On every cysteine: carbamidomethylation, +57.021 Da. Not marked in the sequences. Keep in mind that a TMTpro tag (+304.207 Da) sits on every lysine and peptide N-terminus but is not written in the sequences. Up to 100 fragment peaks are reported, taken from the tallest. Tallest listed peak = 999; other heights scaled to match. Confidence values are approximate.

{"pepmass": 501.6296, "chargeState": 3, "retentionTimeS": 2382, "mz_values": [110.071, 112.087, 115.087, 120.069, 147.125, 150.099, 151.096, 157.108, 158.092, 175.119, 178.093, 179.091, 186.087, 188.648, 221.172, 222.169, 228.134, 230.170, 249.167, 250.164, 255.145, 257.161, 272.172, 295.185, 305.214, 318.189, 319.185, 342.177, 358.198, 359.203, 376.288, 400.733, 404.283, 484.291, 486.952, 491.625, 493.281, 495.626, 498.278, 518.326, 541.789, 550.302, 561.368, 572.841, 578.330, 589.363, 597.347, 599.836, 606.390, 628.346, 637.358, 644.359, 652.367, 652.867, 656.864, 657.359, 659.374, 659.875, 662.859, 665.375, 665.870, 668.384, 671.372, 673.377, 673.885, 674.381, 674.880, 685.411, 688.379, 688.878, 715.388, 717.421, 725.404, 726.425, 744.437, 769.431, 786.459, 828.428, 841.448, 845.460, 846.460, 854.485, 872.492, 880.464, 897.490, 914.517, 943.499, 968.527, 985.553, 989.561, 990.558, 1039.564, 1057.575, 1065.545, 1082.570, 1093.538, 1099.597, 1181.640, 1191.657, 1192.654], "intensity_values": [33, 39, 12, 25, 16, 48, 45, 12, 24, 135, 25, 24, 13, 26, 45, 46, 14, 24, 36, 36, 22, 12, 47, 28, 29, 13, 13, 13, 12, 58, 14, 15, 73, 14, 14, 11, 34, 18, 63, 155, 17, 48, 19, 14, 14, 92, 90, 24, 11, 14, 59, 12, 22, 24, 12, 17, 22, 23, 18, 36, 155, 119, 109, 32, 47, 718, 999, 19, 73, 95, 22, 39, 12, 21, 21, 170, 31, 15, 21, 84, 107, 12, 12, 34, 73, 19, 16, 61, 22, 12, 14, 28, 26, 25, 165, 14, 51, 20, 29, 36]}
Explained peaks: 175.119 = y(1) +R; 272.172 = y(2) +P; 359.203 = y(3) +S; 685.411 = y(6) +AVR; 786.459 = y(7) +T; 914.517 = y(8) +Q; 985.553 = y(9) +A; 493.281 = y(9)²⁺; 1099.597 = y(10) +N; 550.302 = y(10)²⁺; 404.283 = b(1) +V; 518.326 = b(2) +N; 589.363 = b(3) +A; 717.421 = b(4) +Q; 572.841 = b(8)²⁺; 157.108 = y(1)-H2O; 158.092 = y(1)-NH3; 255.145 = y(2)-NH3; 342.177 = y(3)-NH3; 498.278 = y(4)-NH3; 597.347 = y(5)-NH3; 668.384 = y(6)-NH3; 769.431 = y(7)-NH3; 897.490 = y(8)-NH3; 968.527 = y(9)-NH3; 1082.570 = y(10)-NH3; 541.789 = y(10)-NH3²⁺; 376.288 = a(1); 561.368 = a(3); 495.626 = parent-H2O³⁺; 112.087 = R-NH3 immonium; 305.214 = intact tag
Top candidate: VNAQTAVRSPR
ID confidence: 0.99
Modified residues: only the fixed ones
Explained intensity: 32%
Taxon: Mus musculus
Order not shown by the fragments: A6-R8

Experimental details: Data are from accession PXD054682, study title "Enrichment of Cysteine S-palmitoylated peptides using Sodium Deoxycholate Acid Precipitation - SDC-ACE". Species listed for the study: Acyrthosiphon pisum and Mus musculus. The study introduces SDC-ACE, an enrichment method for S-palmitoylated peptides based on their co-precipitation with sodium deoxycholate under acidic conditions. It is applied to mouse brain, to six mouse tissues compared by TMTpro labelling, and to brains of diabetic db/db mice versus wild type. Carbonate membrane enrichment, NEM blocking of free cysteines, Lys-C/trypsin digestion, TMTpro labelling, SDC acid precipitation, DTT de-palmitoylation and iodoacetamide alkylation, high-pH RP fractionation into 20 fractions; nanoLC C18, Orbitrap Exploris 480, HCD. Sample details: material: tissue membrane protein fraction (pooled TMT mix of six tissues); tmt channels: kidney, heart, brain, liver, brown adipose tissue, white adipose tissue (2 replicates each), tissue mixture; extract: SDC-ACE enriched de-palmitoylated peptides; method: TMTpro labelling, high pH RP fractionation, Orbitrap Exploris 480, HCD; fraction: high pH fraction 05. For digestion, trypsin was used. The method of fragmentation was HCD.